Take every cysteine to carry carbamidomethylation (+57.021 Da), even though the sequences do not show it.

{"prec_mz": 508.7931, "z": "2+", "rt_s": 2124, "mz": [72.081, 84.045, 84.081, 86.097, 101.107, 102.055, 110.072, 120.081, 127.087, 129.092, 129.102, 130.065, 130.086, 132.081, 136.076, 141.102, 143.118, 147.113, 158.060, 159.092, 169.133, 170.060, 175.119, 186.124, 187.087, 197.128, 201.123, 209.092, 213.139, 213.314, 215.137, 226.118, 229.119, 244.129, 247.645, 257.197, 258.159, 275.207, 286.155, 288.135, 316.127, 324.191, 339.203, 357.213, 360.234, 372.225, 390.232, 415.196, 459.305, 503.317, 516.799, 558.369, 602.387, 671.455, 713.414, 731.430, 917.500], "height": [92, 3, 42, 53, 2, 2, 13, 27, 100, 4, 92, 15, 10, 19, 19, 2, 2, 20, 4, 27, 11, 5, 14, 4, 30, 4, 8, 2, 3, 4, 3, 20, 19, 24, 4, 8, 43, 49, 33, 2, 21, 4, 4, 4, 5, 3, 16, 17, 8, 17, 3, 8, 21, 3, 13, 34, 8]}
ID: VWEVLDKK (confidence 0.99)
Modified residues: none | Formula: C48H77N11O13 | Error: +1.4 ppm | Protein: Peptidyl-dipeptidase Dcp (SAMN04488557_3270, A0A1I7NSJ6) | Residues: 409-416 | Precursor neutral mass: 1015.572 Da
Annotated peaks:
imm V 72.081
y1-H2O 129.102
imm L/I 86.097
y2 275.207
a2 258.159
imm K-NH3 84.081
y6 731.430
b2 286.155
imm W 159.092
DK internal 244.129
WE internal 316.127
y5 602.387
y1 147.113
EV internal 229.119
y4 503.317
b3 415.196
y3 390.232
y6-H2O 713.414
y1-NH3 130.086
EV-CO internal 201.123
y7 917.500
y2-H2O 257.197
y6-H2O++ 357.213
imm E-H2O 84.045
y3-H2O 372.225
WE-CO internal 288.135
imm E 102.055
imm K 101.107

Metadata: This sample is of Hyphomicrobium sp. MC8b origin. Experimental condition: strain: MC8b; material: cells; medium: mineral minimal medium; time: exponential phase; genome: PRJEB40967. Enzyme: trypsin. Which instrument? Q Exactive HF.